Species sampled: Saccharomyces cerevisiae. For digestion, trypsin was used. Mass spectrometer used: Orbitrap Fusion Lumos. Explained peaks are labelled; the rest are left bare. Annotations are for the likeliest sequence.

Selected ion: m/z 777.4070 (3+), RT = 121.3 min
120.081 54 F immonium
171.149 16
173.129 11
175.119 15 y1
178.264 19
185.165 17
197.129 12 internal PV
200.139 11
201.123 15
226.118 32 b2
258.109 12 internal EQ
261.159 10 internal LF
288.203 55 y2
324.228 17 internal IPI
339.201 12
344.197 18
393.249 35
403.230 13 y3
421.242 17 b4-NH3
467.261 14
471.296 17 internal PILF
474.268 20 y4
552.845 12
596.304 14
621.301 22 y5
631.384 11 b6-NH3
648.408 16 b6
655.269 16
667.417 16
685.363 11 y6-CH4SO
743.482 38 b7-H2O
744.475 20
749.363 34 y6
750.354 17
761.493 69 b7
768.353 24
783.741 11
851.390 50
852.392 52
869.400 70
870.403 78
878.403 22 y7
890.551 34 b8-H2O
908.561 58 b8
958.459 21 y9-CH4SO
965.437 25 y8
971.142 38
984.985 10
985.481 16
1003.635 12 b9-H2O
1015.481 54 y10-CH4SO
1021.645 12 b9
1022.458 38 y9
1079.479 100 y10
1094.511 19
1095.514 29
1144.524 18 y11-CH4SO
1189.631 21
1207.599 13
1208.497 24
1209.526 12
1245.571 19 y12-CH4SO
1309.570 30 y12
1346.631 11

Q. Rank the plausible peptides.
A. QPVIPILFLTEGGSEQM[+15.9949]ADLR
ID confidence: 0.99

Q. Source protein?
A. Glycerophosphocholine phosphodiesterase GDE1 (GDE1, Q02979), residues 1118 to 1138.